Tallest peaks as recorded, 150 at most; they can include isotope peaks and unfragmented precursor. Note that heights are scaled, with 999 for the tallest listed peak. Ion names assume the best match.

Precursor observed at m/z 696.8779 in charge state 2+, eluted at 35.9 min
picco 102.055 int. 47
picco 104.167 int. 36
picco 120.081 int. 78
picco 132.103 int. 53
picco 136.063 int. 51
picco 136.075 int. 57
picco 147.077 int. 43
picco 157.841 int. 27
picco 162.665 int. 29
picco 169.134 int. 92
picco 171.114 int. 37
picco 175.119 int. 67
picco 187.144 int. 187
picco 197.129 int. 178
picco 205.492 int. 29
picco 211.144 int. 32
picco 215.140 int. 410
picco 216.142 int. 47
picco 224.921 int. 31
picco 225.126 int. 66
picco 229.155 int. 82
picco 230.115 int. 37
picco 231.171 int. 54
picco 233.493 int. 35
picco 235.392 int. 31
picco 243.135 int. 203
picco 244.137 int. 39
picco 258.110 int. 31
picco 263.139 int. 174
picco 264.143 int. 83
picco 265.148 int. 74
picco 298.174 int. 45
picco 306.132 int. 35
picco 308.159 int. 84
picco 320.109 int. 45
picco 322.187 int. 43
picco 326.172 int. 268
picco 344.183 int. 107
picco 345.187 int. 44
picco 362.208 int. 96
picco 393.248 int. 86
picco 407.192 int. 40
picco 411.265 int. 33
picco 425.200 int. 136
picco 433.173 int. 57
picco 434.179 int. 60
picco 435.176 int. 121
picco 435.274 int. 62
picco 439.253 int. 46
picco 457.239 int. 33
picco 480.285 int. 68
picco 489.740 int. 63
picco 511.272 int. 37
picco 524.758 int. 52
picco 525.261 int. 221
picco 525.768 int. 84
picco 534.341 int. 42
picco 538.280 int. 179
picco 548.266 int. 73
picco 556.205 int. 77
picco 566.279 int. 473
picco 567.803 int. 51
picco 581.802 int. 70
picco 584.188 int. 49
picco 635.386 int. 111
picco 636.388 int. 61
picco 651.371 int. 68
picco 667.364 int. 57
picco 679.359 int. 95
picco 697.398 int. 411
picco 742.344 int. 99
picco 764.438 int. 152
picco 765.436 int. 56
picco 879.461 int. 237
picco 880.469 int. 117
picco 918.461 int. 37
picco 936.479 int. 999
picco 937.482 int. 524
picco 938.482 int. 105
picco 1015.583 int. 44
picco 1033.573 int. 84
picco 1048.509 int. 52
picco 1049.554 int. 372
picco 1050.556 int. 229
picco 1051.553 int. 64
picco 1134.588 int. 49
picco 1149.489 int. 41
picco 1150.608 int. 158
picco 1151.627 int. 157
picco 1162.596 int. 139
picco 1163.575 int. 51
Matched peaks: 102.055 a1, 120.081 imm(F), 171.114 int(LG), 175.119 y1, 215.140 a2, 216.142 a2 M+1, 225.126 b2-H2O, 243.135 b2, 244.137 b2 M+1, 322.187 y2, 326.172 b3-H2O, 344.183 b3, 345.187 b3 M+1, 435.274 y3, 439.253 b4-H2O, 534.341 y4, 635.386 y5, 636.388 y5 M+1, 764.438 y6, 765.436 y6 M+1, 879.461 y7, 880.469 y7 M+1, 918.461 y8-H2O, 936.479 y8, 937.482 y8 M+1, 938.482 y8 M+2, 1049.554 y9, 1050.556 y9 M+1, 1051.553 y9 M+2, 1150.608 y10
Assignment: ELTLGN(deam)ETVLFR
Estimated probability: 90%
Elemental formula: C62H101N15O21; Theoretical neutral mass: 1391.7296 Da; Mass error: +8.3 ppm; Bond coverage: 10 of 11; Measured neutral mass: 1391.741 Da; Order taken from the database: E1-L2

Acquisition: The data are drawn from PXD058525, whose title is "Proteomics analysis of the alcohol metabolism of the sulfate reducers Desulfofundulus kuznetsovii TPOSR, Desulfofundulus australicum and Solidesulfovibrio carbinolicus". Sample details: organism: Desulfofundulus kuznetsovii; strain: TPOSR; material: cells; genotype: wild type; treatment: electron donor: butanol; dose: 5 mM; medium: sulfate basal medium with cobalt and vitamin B12; time: mid-exponential phase; setting: 55 °C. Protease: trypsin. The spectra come from Orbitrap Exploris 480, and fragmentation was by HCD.